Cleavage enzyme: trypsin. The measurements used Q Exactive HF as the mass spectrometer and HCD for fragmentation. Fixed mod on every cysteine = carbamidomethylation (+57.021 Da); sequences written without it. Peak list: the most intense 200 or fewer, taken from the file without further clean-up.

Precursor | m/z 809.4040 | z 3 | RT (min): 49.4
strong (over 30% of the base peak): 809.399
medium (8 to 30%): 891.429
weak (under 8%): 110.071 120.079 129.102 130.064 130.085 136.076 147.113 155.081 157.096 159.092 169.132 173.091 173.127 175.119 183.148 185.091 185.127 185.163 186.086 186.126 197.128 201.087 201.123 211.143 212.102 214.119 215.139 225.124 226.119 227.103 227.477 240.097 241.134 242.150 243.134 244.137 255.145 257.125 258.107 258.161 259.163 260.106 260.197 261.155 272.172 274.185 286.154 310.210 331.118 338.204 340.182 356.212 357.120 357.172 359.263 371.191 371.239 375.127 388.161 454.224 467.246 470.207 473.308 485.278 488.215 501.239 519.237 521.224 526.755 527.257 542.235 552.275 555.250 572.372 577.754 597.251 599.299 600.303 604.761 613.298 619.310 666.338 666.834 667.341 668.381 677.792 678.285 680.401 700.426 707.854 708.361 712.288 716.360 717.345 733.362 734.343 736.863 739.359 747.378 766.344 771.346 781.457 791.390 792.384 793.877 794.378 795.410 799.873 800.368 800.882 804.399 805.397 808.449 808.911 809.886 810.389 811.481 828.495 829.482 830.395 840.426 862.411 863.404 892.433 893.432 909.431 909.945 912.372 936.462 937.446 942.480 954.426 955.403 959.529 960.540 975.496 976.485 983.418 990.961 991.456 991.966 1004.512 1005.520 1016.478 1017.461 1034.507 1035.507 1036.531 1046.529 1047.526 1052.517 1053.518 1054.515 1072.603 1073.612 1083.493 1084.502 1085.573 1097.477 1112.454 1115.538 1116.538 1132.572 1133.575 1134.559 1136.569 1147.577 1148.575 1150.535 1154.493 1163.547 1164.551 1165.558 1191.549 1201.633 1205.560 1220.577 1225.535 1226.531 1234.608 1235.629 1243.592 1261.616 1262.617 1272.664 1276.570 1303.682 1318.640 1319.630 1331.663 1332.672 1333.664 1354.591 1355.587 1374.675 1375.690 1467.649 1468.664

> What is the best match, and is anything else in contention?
{"KNPGVGNGDDEAAELMQQVNVLK": "very high"}

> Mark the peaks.
129.102 is y1-H2O; 130.085 is y1-NH3; 147.113 is y1; 226.119 is b2-NH3; 260.197 is y2; 359.263 is y3; 473.308 is y4; 542.235 is b11^2+; 572.372 is y5; 577.754 is b12^2+; 604.761 is b13-NH3^2+; 677.792 is b14^2+; 700.426 is y6; 734.343 is b15^2+; 809.399 is prec^3+; 811.481 is y7-NH3; 828.495 is y7; 937.446 is y17^2+; 954.426 is b10; 959.529 is y8; 960.540 is y8 isotope; 1035.507 is y20-NH3^2+; 1072.603 is y9; 1073.612 is y9 isotope; 1154.493 is b12; 1201.633 is y10; 1225.535 is b13; 1226.531 is b13 isotope; 1354.591 is b14; 1355.587 is b14 isotope; 1467.649 is b15; 1468.664 is b15 isotope
Apparently also in the isolation window: ELLEQISGFDNVPR [z=2] - 175.119 is y1; 243.134 is b2; 272.172 is y2; 371.239 is y3; 485.278 is y4; 600.303 is y5; 747.378 is y6; 804.399 is y7; 891.429 is y8; 1004.512 is y9; 1132.572 is y10; 1261.616 is y11